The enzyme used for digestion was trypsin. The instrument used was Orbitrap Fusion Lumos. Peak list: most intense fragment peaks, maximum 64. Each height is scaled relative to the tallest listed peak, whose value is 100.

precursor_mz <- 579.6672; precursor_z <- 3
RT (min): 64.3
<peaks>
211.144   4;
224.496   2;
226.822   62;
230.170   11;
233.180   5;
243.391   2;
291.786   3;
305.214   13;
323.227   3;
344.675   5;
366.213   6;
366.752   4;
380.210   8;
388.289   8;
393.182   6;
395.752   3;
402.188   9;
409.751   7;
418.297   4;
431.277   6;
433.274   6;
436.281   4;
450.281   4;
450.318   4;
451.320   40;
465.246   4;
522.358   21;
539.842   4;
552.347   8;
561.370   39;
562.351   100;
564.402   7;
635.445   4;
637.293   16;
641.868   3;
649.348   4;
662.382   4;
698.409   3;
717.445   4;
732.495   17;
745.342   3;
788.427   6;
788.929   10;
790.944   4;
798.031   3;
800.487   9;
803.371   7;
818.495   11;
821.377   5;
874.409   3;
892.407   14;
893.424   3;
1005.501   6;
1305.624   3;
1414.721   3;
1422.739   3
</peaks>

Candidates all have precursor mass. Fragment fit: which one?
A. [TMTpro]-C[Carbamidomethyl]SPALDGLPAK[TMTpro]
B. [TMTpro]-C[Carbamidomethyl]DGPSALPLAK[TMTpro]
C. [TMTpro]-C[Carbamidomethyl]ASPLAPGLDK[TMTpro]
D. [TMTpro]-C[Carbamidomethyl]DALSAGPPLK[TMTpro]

B, [TMTpro]-C[Carbamidomethyl]DGPSALPLAK[TMTpro]. b and y ions with a match: 6 for A, 10 for B, 2 for C and 3 for D.

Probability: 0.99
Assignments: y1+ at 451.320; y2+ at 522.358; y3+ at 635.445; y4+ at 732.495; y4++ at 366.752; b1+ at 465.246; b3+ at 637.293; b5+ at 821.377; b6+ at 892.407; b7+ at 1005.501; b5-H2O+ at 803.371; b6-H2O+ at 874.409; tag ion at 305.214